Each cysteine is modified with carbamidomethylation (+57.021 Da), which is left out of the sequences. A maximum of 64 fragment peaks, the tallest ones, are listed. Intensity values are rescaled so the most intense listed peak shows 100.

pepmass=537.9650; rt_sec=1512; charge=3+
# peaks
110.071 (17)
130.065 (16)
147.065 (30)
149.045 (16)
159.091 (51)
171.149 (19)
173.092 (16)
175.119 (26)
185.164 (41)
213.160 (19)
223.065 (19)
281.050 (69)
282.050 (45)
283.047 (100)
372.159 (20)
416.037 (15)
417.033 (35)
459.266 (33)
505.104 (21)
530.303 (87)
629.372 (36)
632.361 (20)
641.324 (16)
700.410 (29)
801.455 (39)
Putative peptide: VIGQNEAVTAVANAVR
Assignment confidence: near certain
Calculated monoisotopic mass: 1610.8740 Da
Intensity explained: 39%
Cleavages seen: 8 of 15
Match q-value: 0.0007
Measured neutral mass: 1610.873 Da
Order not shown by the fragments: V1-I2, G3-E6, A7-V8, N13-V15
Peaks accounted for: y5 = 530.303, a2 = 185.164, y8 = 801.455, y6 = 629.372, y4 = 459.266, y7 = 700.410, y1 = 175.119, b2 = 213.160, b6 = 641.324

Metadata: Sample conditions: material: biological traces on historical clothing; extract: SDS-PAGE single band, trypsin digest. The enzyme used for digestion was trypsin. Note that the instrument was Orbitrap Astral.